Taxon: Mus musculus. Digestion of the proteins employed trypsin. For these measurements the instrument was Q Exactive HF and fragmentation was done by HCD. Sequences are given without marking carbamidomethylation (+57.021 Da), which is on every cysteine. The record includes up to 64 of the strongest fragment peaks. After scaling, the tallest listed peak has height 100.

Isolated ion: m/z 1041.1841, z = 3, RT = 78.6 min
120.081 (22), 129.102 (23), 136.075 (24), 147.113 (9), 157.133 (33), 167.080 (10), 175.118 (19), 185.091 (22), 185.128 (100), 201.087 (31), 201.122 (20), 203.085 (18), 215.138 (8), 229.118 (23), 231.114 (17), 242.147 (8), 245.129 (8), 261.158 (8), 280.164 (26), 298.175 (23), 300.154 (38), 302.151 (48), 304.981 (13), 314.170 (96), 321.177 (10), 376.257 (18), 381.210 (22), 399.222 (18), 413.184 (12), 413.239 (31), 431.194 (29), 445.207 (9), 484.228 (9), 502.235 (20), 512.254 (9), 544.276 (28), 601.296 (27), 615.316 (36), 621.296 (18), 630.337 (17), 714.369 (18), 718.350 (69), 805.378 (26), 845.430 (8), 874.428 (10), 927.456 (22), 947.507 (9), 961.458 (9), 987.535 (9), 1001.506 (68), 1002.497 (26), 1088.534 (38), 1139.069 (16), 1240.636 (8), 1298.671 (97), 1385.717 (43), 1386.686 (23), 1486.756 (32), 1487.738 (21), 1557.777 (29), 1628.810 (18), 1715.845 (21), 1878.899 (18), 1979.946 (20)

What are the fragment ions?
147.113 is y1 +K; 321.177 is y3 +SS; 621.296 is y5 +HY; 718.350 is y6 +P; 805.378 is y7 +S; 1001.506 is y9 +PV; 1088.534 is y10 +S; 1298.671 is y12 +PL; 1385.717 is y13 +S; 1486.756 is y14 +T; 1557.777 is y15 +A; 1628.810 is y16 +A; 1715.845 is y17 +S; 1878.899 is y18 +Y; 1979.946 is y19 +T; 1139.069 is y22^2 +PSI; 185.128 is b2 +IA; 314.170 is b3 +E; 413.239 is b4 +V; 544.276 is b5 +M; 615.316 is b6 +A; 845.430 is b8 +VM; 129.102 is y1-18; 302.151 is y5-18^2; 157.133 is a2; 167.080 is int(PS-18); 185.091 is int(PS); 201.087 is int(AE); 201.122 is int(SI); 203.085 is int(MA); 215.138 is int(IT); 229.118 is int(EV); 231.114 is int(VM); 280.164 is int(PSI-18); 298.175 is int(PSI); 300.154 is int(AEV); 381.210 is int(PVSP); 399.222 is int(PSIT); 431.194 is int(AEVM); 136.075 is Imm-Y

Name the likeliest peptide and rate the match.
  IAEVMAVMPSITYSAATSPLSPVSPHYSSK [0.99]

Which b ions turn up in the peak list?
b2, b3, b4, b5, b6 and b8.

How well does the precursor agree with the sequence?
The theoretical m/z is 1041.1910, which gives an error of -6.6 ppm.

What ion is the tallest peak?
It is b2 at m/z 185.128: the first 2 residues (IA), charge 1+.